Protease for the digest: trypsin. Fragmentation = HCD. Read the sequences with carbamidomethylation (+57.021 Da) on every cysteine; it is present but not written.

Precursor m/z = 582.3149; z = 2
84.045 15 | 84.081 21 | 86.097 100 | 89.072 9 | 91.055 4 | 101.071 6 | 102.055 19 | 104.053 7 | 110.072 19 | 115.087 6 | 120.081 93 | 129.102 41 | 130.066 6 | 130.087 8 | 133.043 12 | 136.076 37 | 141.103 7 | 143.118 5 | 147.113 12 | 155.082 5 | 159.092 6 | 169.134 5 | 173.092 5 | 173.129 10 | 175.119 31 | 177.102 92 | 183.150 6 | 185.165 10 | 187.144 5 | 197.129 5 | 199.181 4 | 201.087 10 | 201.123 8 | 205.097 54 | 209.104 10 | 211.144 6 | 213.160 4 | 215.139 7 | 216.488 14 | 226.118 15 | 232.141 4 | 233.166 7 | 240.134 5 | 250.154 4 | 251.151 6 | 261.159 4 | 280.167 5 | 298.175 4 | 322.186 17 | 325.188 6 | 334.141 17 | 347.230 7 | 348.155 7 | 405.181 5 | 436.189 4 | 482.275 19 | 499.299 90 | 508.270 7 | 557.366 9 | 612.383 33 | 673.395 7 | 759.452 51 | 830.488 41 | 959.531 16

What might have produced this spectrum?
#1 GFEAFLPQVR [99%]

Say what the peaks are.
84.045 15 imm E-H2O | 84.081 21 unassigned | 86.097 100 imm L/I | 89.072 9 unassigned | 91.055 4 unassigned | 101.071 6 imm Q | 102.055 19 imm E | 104.053 7 unassigned | 110.072 19 unassigned | 115.087 6 unassigned | 120.081 93 imm F | 129.102 41 unassigned | 130.066 6 unassigned | 130.087 8 unassigned | 133.043 12 unassigned | 136.076 37 unassigned | 141.103 7 unassigned | 143.118 5 unassigned | 147.113 12 unassigned | 155.082 5 unassigned | 159.092 6 unassigned | 169.134 5 unassigned | 173.092 5 int EA-CO | 173.129 10 unassigned | 175.119 31 y1 | 177.102 92 a2 | 183.150 6 int LP-CO | 185.165 10 unassigned | 187.144 5 unassigned | 197.129 5 unassigned | 199.181 4 unassigned | 201.087 10 int EA | 201.123 8 unassigned | 205.097 54 b2 | 209.104 10 unassigned | 211.144 6 int LP | 213.160 4 unassigned | 215.139 7 unassigned | 216.488 14 unassigned | 226.118 15 int PQ | 232.141 4 unassigned | 233.166 7 int FL-CO | 240.134 5 unassigned | 250.154 4 unassigned | 251.151 6 unassigned | 261.159 4 int FL | 280.167 5 unassigned | 298.175 4 unassigned | 322.186 17 unassigned | 325.188 6 int PQV | 334.141 17 b3 | 347.230 7 unassigned | 348.155 7 int FEA | 405.181 5 b4 | 436.189 4 unassigned | 482.275 19 y4-NH3 | 499.299 90 y4 | 508.270 7 unassigned | 557.366 9 unassigned | 612.383 33 y5 | 673.395 7 unassigned | 759.452 51 y6 | 830.488 41 y7 | 959.531 16 y8